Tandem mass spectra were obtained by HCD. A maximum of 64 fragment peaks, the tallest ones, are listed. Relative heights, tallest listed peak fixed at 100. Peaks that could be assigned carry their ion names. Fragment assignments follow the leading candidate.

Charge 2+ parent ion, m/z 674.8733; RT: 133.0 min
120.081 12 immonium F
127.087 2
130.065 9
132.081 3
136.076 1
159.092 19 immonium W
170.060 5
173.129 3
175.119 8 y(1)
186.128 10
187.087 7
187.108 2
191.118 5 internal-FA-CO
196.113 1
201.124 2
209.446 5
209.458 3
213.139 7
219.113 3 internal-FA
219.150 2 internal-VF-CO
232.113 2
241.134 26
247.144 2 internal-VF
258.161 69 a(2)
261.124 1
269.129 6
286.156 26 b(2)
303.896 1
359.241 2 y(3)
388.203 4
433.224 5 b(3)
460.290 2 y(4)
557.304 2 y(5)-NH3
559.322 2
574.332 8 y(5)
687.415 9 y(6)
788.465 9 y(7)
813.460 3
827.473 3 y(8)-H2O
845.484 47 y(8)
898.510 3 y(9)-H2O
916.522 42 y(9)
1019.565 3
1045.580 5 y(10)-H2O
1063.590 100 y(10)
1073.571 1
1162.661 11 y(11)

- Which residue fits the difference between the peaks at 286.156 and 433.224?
  A difference of 147.068 is observed; it matches phenylalanine (F), residue mass 147.068.

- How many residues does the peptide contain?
  Length: 12 residues.

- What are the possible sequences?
  WVFAGTLNTALR
How sure: near certain

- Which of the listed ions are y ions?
  y1, y3, y4, y5, y6, y7, y8, y9, y10 and y11.